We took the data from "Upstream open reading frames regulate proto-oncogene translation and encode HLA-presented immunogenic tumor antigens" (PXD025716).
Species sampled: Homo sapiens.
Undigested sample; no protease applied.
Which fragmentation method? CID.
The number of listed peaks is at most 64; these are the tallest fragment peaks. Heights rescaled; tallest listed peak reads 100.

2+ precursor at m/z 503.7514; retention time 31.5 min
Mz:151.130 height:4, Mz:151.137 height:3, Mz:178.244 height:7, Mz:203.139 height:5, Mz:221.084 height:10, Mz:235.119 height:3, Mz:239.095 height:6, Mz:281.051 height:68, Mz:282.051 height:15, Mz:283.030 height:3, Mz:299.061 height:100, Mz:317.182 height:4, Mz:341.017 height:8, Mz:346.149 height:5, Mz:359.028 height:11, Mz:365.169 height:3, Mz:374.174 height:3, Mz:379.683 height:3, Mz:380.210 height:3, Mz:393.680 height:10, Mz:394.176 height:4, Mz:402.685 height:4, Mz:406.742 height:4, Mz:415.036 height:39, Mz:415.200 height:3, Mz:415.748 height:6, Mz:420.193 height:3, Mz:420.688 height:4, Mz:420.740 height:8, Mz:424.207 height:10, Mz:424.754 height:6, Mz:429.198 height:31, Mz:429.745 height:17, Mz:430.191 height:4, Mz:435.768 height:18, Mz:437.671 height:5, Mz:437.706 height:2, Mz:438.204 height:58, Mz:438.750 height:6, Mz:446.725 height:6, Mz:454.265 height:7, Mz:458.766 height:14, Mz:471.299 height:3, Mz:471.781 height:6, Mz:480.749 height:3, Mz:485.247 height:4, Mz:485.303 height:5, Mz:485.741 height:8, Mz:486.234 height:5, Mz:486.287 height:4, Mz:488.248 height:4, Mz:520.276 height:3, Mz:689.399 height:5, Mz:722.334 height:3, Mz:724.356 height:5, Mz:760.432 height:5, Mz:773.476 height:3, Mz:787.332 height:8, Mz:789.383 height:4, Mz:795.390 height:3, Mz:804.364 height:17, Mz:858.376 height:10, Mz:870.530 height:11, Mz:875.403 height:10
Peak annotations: b8^2 at 438.204, b8-18^2 at 429.198, b7 at 804.364, b8-17 at 858.376, b7-18^2 at 393.680, b8 at 875.403, b7-17 at 787.332, y2 at 203.139, b7^2 at 402.685, b7-17^2 at 394.176, y7 at 722.334, y5 at 520.276
Best match: QRSDGPYAL 99%
Mods: none
Elemental formula: C43H67N13O15
Theoretical neutral mass: 1005.4880 Da
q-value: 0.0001
Order taken from the database: Q1-R2, S3-D4, G5-Y7